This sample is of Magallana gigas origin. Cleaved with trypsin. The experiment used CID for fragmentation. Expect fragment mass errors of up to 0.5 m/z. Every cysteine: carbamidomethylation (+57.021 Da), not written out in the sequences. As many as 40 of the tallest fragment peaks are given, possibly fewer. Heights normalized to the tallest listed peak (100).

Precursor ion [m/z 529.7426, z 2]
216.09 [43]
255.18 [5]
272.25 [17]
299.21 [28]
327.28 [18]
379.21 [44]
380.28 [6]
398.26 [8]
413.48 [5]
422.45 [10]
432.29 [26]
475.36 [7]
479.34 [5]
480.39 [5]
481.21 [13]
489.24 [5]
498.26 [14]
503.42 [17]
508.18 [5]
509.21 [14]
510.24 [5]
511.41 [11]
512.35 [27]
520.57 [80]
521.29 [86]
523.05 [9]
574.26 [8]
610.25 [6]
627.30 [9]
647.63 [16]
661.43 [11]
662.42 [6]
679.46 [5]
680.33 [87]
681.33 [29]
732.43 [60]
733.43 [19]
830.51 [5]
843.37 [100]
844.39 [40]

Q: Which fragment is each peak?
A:
843.37  y6
680.33  y5
520.57  prec-H2O²⁺
379.21  b3
216.09  b2
844.39  y6 M+1
681.33  y5 M+1
432.29  y3
272.25  y2
509.21  b4-NH3
498.26  a4
422.45  y6²⁺
627.30  b5
610.25  b5-NH3
380.28  b3 M+1
510.24  b4-NH3 M+1
508.18  b4-H2O
255.18  y2-NH3
479.34  y7²⁺

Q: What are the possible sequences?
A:
#1 TNYFTCPR (90%)

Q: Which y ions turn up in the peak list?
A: y2, y3, y5, y6 and y7.

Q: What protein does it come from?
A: Plasminogen (CGI_10002385, K1Q0M9), residues 739 to 746; number of other genes with the same peptide: 1.

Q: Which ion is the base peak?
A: At m/z 843.37 the ion is y6, which denotes the last 6 residues (YFTCPR), charge 1+.

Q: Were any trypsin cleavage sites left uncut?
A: It has none.